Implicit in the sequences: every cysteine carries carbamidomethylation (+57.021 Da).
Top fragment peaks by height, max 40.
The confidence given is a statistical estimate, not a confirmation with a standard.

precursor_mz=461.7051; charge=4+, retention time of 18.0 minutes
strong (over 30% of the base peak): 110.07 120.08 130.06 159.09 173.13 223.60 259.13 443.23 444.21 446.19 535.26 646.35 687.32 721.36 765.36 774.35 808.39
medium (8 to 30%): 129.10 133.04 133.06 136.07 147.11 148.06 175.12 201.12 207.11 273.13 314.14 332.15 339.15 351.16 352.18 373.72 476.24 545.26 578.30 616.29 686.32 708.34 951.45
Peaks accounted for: 147.11 is y1 +K | 708.34 is y5 | 765.36 is y6 +G | 951.45 is y7 +W | 332.15 is b3 +HGH | 446.19 is b4 +N | 223.60 is b4++ | 545.26 is b5 +V | 273.13 is b5++ | 129.10 is y1-H2O | 314.14 is b3-H2O | 110.07 is Imm-H | 120.08 is Imm-F | 133.04 is Imm-C(cam) | 136.07 is Imm-Y | 159.09 is Imm-W
Suggested sequence: HGHNVCSTWGNFHYK - 99%
Monoisotopic mass: 1842.8009 Da
Precursor mass error: -5.2 ppm
Share of listed intensity explained: 37%
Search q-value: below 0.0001
Peptide ends: one end was not made by the enzyme
Residues the ladder does not order: H1-H3, C6-T8, N11-Y14

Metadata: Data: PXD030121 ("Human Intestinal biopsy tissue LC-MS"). Sample: Homo sapiens. Proteomic analysis of colon biopsy tissue from ulcerative colitis patients, comparing responders and non-responders to infliximab, and severe versus mild disease without infliximab history. The aim is to identify candidate drug targets and predictors of non-response to infliximab. Experimental condition: material: colon biopsy tissue; clinical group: severe ulcerative colitis; treatment: none (no infliximab history). The proteins had been digested by trypsin. Spectra were recorded on Orbitrap Exploris 480 using HCD fragmentation.